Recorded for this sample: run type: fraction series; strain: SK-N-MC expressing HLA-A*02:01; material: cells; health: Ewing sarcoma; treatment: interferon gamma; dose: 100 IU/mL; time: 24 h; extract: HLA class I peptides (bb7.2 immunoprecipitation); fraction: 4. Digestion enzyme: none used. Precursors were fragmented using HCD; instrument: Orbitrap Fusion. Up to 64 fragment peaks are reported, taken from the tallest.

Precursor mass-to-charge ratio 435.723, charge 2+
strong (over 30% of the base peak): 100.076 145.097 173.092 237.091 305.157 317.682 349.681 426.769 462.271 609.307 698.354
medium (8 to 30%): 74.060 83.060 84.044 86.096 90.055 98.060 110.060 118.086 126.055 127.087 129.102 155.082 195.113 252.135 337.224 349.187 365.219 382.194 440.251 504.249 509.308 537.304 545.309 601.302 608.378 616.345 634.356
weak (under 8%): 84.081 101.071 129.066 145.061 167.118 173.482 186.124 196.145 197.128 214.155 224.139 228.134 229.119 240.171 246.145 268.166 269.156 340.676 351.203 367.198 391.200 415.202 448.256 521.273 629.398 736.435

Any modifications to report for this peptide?
Yes. On the peptide: oxidation on M8.

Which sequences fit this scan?
ATPPPGIM[Oxidation]A (firm)

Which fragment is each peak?
698.35 -> y7, 462.27 -> internal-PPPGI, 173.09 -> b2, 145.10 -> a2, 237.09 -> y2, 609.31 -> internal-PPPGIM[Oxidation], 634.36 -> b7, 537.30 -> y6-CH4SO, 86.10 -> L/I immonium, 601.30 -> y6, 504.25 -> y5, 349.19 -> b4-H2O, 155.08 -> b2-H2O, 74.06 -> T immonium, 440.25 -> y5-CH4SO, 252.14 -> b3-H2O, 90.06 -> y1, 365.22 -> internal-PPGI, 616.35 -> b7-H2O, 268.17 -> internal-PGI, 367.20 -> b4, 415.20 -> internal-PGIM[Oxidation], 521.27 -> b6

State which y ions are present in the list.
y1, y2, y5, y6 and y7.